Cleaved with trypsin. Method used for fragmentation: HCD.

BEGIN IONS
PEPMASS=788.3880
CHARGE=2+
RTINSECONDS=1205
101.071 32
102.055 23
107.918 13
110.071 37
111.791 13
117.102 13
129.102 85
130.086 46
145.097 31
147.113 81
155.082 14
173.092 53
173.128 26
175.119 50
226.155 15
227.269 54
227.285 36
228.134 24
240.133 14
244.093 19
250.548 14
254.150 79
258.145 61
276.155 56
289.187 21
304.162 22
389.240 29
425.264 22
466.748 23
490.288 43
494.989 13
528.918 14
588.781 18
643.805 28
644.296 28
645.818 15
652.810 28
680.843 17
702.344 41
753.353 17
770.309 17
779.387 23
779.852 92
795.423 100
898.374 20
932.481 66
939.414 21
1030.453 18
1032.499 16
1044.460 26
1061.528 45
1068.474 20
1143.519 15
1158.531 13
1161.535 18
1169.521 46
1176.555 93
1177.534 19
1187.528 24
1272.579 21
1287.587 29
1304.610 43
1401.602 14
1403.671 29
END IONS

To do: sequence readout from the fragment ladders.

Neutral precursor mass: 1574.761 Da, from m/z 788.3880 at charge 2+.

From the C-terminus, the y series, with water plus one proton (19.018) as its origin:
y1 147.113: +128.095 = K
y2 276.155: +129.042 = E
y3 389.240: +113.085 = L/I
y4 490.288: +101.048 = T
y 795.423: +305.135 = an unread stretch
y 932.481: +137.058 = H
y 1061.528: +129.047 = E
y 1176.555: +115.027 = D
y 1304.610: +128.055 = Q
y 1403.671: +99.061 = V
Delta (MH+ - last y): 172.10 = maybe A + T; order not shown

The b series goes from the N-terminus, and its starting value is a proton (1.007):
b2 173.092: +172.085 = maybe A + T; order not shown
b 644.296: +471.204 = an unread stretch
b 939.414: +295.118 = an unread stretch
b 1187.528: +248.114 = maybe F + T; order not shown
Last b -> MH+ - H2O (whole peptide): 370.23 = an unread stretch

From b 939.414, y 795.423 and the neutral mass: 158.06 = maybe A + S, or G + T; order not shown
From b 939.414, y 490.288 and the neutral mass: 147.07 = F

Combined: <172.085>VQDEH<158.06>FTLEK. These steps give only the mass of each gap. L stands for leucine or isoleucine, which have the same mass.

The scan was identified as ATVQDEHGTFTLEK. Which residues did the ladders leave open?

- AT: calculated 172.085, observed 172.085
- GT: calculated 158.069, observed 158.06
Peptide mass: 1574.758 Da (calculated).

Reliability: 99%
Explained peaks: 795.42 y7 | 1176.56 y10 | 129.10 y1-H2O | 147.11 y1 | 254.15 b3-H2O | 932.48 y8 | 258.15 y2-H2O | 276.16 y2 | 173.09 b2 | 130.09 y1-NH3 | 1169.52 b11-H2O | 1061.53 y9 | 490.29 y4 | 1304.61 y11 | 702.34 y12++ | 110.07 imm H | 101.07 imm Q | 145.10 a2 | 1287.59 y11-NH3 | 1403.67 y12 | 389.24 y3 | 643.81 y11-H2O++ | 652.81 y11++ | 644.30 b6 | 1187.53 b11 | 228.13 internal VQ | 466.75 y8++ | 779.39 parent-H2O++ | 102.06 imm E | 939.41 b9 | 1068.47 b10-H2O | 244.09 internal QD | 588.78 y10++ | 155.08 b2-H2O | 1158.53 y10-H2O